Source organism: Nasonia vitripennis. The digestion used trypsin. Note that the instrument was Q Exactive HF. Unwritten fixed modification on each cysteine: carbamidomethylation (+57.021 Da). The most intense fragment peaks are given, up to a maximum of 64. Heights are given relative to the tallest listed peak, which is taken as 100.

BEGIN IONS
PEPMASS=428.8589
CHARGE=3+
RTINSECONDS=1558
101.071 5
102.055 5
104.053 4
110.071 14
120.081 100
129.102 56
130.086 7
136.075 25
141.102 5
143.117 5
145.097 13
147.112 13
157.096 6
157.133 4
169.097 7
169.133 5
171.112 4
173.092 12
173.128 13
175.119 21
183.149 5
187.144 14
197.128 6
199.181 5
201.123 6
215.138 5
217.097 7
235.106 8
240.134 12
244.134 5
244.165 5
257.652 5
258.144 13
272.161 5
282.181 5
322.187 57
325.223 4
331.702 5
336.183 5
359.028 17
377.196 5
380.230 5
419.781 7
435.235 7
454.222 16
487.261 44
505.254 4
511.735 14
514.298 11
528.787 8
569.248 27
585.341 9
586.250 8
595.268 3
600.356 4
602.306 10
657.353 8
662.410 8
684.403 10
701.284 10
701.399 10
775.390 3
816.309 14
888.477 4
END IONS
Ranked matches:
1) FDDGREQDFR - almost certain, 99%
Mods: none; Monoisotopic mass: 1283.5531 Da; Mass error: +1.4 ppm; Explained intensity: 33%; Backbone bonds with an ion: 5 of 9; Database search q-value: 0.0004; Organism: Nasonia vitripennis; Precursor neutral mass: 1283.555 Da
Peak assignments: 101.071 is Imm-Q | 102.055 is Imm-E | 120.081 is Imm-F | 175.119 is y(1) | 235.106 is a(2) | 322.187 is y(2) | 454.222 is y(7)^2+ | 511.735 is y(8)^2+ | 569.248 is y(9)^2+